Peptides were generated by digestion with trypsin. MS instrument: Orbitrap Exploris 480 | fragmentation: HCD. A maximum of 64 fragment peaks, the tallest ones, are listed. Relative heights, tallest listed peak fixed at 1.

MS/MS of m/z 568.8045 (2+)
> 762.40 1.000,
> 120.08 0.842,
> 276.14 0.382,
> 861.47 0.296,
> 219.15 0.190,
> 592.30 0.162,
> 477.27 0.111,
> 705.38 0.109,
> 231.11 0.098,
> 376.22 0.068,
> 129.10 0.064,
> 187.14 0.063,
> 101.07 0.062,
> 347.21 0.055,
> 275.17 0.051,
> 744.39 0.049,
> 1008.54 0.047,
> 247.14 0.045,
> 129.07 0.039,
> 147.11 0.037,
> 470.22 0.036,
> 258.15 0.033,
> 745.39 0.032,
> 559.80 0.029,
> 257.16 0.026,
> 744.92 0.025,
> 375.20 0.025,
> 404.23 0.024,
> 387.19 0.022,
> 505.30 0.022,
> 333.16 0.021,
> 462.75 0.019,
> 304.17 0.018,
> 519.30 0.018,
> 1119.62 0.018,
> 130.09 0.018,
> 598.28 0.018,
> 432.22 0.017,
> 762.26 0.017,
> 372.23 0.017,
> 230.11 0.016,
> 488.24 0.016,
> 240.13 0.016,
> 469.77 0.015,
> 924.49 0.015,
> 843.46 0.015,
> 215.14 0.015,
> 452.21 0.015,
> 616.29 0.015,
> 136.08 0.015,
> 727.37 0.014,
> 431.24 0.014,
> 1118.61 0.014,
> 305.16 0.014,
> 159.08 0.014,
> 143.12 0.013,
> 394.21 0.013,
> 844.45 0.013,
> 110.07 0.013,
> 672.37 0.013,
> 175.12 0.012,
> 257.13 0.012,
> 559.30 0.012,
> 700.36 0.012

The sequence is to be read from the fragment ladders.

Given a precursor m/z of 568.8045 and a charge of 2+, the neutral mass equals 1135.594 Da.

y fragments, read from the C-terminus, starting with one water and one proton (19.018):
y1 147.11: +128.09 = K
y2 275.17: +128.06 = Q
y3 376.22: +101.05 = T
y4 477.27: +101.05 = T
y5 592.30: +115.03 = D
y6 705.38: +113.08 = L/I
y7 762.40: +57.02 = G
y8 861.47: +99.07 = V
y9 1008.54: +147.07 = F
End of the y ladder to MH+: 128.06 = a gap (could be Q, or A + G, in either order)

b series, read from the N-terminus, starting from a proton (1.007):
b ion 129.07: +128.06 = a gap (could be Q, or A + G, in either order)
b ion 276.14: +147.07 = F
b ion 375.20: +99.06 = V
b ion 432.22: +57.02 = G

The steps fix {128.06}FVGLDTTQK, where a mass stands for residues that they leave open. I and L are not distinguished.

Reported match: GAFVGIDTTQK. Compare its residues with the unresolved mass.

GA weighs 128.059, for the gap of 128.06.
The peptide's calculated mass is 1135.587 Da.

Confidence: confident
What each peak is: 147.11: y1, 275.17: y2, 376.22: y3, 477.27: y4, 592.30: y5, 705.38: y6, 762.40: y7, 861.47: y8, 431.24: y8^2, 1008.54: y9, 129.07: b2, 276.14: b3, 375.20: b4, 432.22: b5, 129.10: y1-H2O, 130.09: y1-NH3, 257.16: y2-H2O, 258.15: y2-NH3, 744.39: y7-H2O, 843.46: y8-H2O, 844.45: y8-NH3, 101.07: a2, 347.21: a4, 404.23: a5, 219.15: internal FV-CO, 230.11: internal TQ, 247.14: internal FV, 304.17: internal FVG, 120.08: imm. F